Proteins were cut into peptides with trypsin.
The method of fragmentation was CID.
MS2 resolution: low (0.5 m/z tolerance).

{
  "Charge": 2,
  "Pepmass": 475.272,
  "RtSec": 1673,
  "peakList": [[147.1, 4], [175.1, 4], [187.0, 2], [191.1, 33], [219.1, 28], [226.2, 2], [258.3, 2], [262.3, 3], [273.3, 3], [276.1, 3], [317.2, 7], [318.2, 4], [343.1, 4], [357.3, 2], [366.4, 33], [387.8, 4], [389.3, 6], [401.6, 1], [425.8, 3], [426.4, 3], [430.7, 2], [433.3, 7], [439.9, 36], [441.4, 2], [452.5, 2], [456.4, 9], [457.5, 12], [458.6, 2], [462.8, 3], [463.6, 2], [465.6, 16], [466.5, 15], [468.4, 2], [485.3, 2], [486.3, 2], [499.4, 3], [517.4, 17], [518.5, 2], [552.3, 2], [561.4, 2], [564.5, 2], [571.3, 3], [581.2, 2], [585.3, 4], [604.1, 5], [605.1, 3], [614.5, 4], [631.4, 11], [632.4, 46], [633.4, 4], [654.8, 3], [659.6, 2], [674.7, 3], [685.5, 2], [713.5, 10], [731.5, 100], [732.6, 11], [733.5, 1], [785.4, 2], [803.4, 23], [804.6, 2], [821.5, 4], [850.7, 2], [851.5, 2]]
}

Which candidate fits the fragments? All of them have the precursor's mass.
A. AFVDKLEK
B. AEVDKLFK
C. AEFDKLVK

A

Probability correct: 99%
Interpreted peaks: 147.1 y1, 191.1 a2, 219.1 b2, 366.4 y6(2+), 389.3 y3, 433.3 b4, 439.9 y7(2+), 499.4 y4-H2O, 517.4 y4, 518.5 y4 13C, 561.4 b5, 614.5 y5-H2O, 632.4 y5, 633.4 y5 13C, 713.5 y6-H2O, 731.5 y6, 732.6 y6 13C, 785.4 b7-H2O, 803.4 b7, 804.6 b7 13C